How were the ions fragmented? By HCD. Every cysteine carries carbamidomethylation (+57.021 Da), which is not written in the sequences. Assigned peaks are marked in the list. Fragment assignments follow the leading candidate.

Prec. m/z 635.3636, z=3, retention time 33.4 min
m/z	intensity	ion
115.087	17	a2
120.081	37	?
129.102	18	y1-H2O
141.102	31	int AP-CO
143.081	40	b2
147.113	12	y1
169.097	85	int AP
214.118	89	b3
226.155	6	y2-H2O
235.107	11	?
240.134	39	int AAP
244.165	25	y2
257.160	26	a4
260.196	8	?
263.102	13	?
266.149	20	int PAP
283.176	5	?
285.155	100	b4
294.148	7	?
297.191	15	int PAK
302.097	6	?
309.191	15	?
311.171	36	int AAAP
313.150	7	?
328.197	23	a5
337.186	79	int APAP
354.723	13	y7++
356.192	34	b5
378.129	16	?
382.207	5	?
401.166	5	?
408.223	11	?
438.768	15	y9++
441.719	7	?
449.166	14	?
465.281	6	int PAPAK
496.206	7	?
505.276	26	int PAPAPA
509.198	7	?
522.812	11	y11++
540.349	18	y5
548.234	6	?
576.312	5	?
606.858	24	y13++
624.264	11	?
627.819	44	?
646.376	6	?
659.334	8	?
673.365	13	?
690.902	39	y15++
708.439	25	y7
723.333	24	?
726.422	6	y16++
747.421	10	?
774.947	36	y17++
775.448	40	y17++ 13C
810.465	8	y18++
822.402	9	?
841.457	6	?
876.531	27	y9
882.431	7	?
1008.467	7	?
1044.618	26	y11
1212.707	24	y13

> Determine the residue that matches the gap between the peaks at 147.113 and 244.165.
With a residue mass of 97.053, proline (P) matches the gap of 97.052.

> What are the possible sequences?
AAAAAPAPAPAPAPAPAPAKPK, near certain, 99%

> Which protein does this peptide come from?
Myosin light chain 1/3, skeletal muscle isoform (MYL1, P05976), residues 13 to 34.

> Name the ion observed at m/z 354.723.
Peak m/z 354.723 -> y7++: the last 7 residues (PAPAKPK), charge 2+.